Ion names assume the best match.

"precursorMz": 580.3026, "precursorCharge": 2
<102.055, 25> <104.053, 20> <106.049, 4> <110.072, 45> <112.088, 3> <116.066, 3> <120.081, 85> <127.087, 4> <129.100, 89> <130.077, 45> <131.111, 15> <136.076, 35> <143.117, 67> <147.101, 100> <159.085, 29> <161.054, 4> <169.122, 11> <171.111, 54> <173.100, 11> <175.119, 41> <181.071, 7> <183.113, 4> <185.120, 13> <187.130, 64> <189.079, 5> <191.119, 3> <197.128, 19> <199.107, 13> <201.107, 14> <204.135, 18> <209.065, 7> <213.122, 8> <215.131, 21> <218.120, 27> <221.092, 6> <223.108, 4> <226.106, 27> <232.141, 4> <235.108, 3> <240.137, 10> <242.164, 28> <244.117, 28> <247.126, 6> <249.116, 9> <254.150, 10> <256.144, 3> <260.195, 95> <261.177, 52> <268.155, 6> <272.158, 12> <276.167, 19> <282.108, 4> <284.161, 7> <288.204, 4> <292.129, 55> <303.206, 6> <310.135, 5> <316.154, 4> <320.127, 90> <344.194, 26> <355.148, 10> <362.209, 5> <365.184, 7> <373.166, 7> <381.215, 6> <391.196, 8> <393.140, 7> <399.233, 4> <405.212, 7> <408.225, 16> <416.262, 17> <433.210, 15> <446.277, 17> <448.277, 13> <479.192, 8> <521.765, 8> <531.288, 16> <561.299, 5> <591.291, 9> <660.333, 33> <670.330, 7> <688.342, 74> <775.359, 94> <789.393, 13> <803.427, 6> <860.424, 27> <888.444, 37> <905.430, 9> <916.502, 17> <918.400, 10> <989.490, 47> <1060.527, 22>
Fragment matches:
m/z 775.36: y6
m/z 143.12: a2
m/z 171.11: b2
m/z 989.49: y8
m/z 175.12: y1
m/z 888.44: y7
m/z 660.33: y5
m/z 102.06: E immonium
m/z 1060.53: y9
m/z 416.26: y3
m/z 531.29: y4
m/z 272.16: b3
m/z 254.15: b3-H2O
m/z 521.77: y9-H2O++
m/z 399.23: y3-NH3
m/z 288.20: y2
m/z 112.09: R-NH3 immonium
Hits:
  VATLDEDQIR [0.99]
Formula: C48H82N14O19
Mass error: +2.2 ppm
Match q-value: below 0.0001
Residues whose order the peaks leave open: none

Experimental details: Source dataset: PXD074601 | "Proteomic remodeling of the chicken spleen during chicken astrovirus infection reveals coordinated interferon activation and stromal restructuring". Sample from Gallus gallus. Recorded for this sample: strain: specific-pathogen-free White Leghorn; material: spleen; time: 4 days post-infection. Protein digestion was performed with trypsin. Instrument of acquisition: Q Exactive.